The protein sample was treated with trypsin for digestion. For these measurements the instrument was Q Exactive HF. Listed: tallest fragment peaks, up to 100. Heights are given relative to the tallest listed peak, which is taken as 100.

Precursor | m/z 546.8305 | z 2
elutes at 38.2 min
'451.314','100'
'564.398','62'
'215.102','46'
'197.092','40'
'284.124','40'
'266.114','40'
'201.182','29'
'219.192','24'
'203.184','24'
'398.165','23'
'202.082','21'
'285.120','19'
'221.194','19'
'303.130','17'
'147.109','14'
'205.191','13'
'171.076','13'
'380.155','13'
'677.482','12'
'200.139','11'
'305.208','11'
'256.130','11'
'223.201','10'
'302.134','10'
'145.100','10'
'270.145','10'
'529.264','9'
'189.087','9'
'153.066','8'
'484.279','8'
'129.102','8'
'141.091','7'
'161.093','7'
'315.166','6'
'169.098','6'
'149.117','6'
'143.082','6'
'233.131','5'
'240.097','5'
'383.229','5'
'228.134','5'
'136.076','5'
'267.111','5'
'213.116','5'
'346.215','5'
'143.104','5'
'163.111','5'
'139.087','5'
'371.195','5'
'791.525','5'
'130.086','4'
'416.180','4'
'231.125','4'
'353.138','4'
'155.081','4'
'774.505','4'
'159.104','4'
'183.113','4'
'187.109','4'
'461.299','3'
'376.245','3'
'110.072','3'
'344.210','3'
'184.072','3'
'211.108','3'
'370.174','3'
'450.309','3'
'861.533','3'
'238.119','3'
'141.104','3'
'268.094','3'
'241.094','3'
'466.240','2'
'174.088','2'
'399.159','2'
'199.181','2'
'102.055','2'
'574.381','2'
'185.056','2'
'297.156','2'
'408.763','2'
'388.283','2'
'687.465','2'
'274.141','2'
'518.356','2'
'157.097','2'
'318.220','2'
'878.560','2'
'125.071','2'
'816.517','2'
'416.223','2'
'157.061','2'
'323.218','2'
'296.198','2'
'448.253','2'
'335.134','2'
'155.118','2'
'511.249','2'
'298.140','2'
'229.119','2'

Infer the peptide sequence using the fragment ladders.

The neutral mass is 1091.646 Da for the 2+ precursor at m/z 546.8305.

Beginning at water plus a proton (19.018), read the y ions from the C-terminus:
y1 451.314: +432.296 = K(+304.21)
y2 564.398: +113.084 = L/I
y3 677.482: +113.084 = L/I
y4 791.525: +114.043 = N
y5 878.560: +87.035 = S
The whole peptide (MH+) lies 214.09 above the last y ion, matching possibly D + V

b ions in order from the N-terminus, measured from a proton (1.007):
b2 215.102: +214.095 = possibly D + V
b3 302.134: +87.032 = S
b4 416.180: +114.046 = N
b5 529.264: +113.084 = L/I
Whole peptide (MH+, less water) minus the last b ion: 545.38 = possibly K(+304.21) + L/I

That gives (214.095 Da)SNLLK[iTRAQ8plex]; these steps do not settle the rest. Leu and Ile weigh the same, so both are written L.

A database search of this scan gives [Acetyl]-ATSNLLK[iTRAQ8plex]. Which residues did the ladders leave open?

214.095: [Acetyl]-AT, 214.095 by calculation
Peptide mass: 1091.649 Da (calculated).

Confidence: almost certain
Annotation:
161.093 int TS-CO
171.076 int TS-H2O
174.088 int SN-CO
184.072 int SN-H2O
187.109 a2
189.087 int TS
197.092 b2-H2O
200.139 int NL-CO
202.082 int SN
215.102 b2
228.134 int NL
274.141 a3
284.124 b3-H2O
285.120 int TSN-H2O
297.156 int SNL-H2O
302.134 b3
303.130 int TSN
315.166 int SNL
398.165 b4-H2O
416.180 b4
451.314 y1
511.249 b5-H2O
529.264 b5
564.398 y2
677.482 y3
774.505 y4-NH3
791.525 y4
861.533 y5-NH3
878.560 y5